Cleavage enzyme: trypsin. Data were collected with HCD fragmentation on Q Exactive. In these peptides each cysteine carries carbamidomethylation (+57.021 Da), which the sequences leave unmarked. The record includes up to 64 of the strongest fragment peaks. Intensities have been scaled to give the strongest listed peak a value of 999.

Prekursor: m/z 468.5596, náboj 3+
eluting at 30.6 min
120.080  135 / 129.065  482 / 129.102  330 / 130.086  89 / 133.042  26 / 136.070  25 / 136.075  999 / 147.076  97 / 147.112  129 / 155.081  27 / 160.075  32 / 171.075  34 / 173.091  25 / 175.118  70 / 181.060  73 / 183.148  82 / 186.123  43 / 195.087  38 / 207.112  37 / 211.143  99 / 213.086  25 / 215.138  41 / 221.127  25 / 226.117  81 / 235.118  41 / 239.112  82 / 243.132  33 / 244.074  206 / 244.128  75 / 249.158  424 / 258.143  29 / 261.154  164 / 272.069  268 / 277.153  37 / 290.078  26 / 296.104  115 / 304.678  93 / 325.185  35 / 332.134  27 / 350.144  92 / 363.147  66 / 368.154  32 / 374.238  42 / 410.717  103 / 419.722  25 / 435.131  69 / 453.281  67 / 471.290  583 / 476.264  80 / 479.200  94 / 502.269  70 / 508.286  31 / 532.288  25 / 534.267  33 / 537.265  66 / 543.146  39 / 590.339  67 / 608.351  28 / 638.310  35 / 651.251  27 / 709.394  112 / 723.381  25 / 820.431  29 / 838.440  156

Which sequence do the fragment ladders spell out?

The 3+ precursor at m/z 468.5596 corresponds to a neutral mass of 1402.657 Da.

From a start of water plus a proton (19.018), the y ions read from the C-terminal end:
y1 147.112: +128.094 = K
y2 261.154: +114.042 = N
y3 374.238: +113.084 = L/I
y4 471.290: +97.052 = P
y5 608.351: +137.061 = H
y6 709.394: +101.043 = T
y7 838.440: +129.046 = E
Step from the final y ion to the whole peptide (MH+): 565.22 = a stretch of undetermined residues

Putting the steps together: [565.22]ETHPLNK. This is not a full sequence. Mass does not tell L from I, so L stands for either.

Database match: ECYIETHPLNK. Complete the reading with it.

565.22: EC(cam)YI, 565.221 by calculation
The whole peptide comes to 1402.655 Da, against 1402.657 measured.

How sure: secure, 99%
Peak identities: 129.102 -> y1-H2O, 130.086 -> y1-NH3, 133.042 -> imm C(cam), 136.075 -> imm Y, 147.112 -> y1, 183.148 -> internal-PL-CO, 211.143 -> internal-PL, 215.138 -> internal-IE-CO, 235.118 -> internal-HP, 239.112 -> internal-TH, 243.132 -> internal-IE, 244.128 -> y2-NH3, 249.158 -> internal-YI-CO, 261.154 -> y2, 272.069 -> b2-H2O, 277.153 -> internal-YI, 290.078 -> b2, 304.678 -> y5^2+, 325.185 -> internal-PLN, 350.144 -> internal-ETH-H2O, 368.154 -> internal-ETH, 374.238 -> y3, 410.717 -> y7-H2O^2+, 419.722 -> y7^2+, 435.131 -> b3-H2O, 453.281 -> y4-H2O, 471.290 -> y4, 476.264 -> y8^2+, 608.351 -> y5, 709.394 -> y6, 820.431 -> y7-H2O, 838.440 -> y7